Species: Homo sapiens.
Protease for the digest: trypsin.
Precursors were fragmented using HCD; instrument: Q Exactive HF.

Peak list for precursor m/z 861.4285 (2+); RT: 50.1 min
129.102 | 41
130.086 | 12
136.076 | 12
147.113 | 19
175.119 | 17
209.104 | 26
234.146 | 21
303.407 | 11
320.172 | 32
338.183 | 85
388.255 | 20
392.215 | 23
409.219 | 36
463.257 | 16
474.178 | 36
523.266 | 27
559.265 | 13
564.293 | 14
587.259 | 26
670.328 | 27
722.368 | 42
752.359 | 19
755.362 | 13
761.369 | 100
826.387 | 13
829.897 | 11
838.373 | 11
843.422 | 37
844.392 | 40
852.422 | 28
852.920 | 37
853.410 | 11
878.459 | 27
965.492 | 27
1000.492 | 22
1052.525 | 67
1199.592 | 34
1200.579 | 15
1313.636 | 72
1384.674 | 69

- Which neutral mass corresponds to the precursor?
  Neutral mass: 1720.842 Da; formula: (m/z − 1.00728) × 2.

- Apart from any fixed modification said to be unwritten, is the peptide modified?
  No, none to report.

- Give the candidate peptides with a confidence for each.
  SIHANFSSGVGTTAASSK
Confidence: confident, 99%

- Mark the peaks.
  {"129.10": "y_1-H2O", "130.09": "y_1-NH3", "147.11": "y_1", "209.10": "internal HA", "234.15": "y_2", "320.17": "b_3-H2O", "338.18": "b_3", "392.22": "y_4", "409.22": "b_4", "523.27": "b_5", "670.33": "b_6", "722.37": "y_8", "752.36": "y_16-H2O++", "761.37": "y_16++", "826.39": "b_8-H2O", "844.39": "b_8", "852.42": "precursor-H2O++", "852.92": "precursor-NH3++", "878.46": "y_10", "965.49": "y_11", "1000.49": "b_10", "1052.53": "y_12", "1199.59": "y_13", "1313.64": "y_14", "1384.67": "y_15"}

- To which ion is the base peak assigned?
  m/z: 761.369 | Ion: y_16++ | Description: the last 16 residues (HANFSSGVGTTAASSK), charge 2+

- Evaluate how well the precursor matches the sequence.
  m/z calculated: 861.4263. Resulting error: +2.6 ppm.

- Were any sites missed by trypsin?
  Zero.

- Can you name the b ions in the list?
  b3, b4, b5, b6, b8 and b10.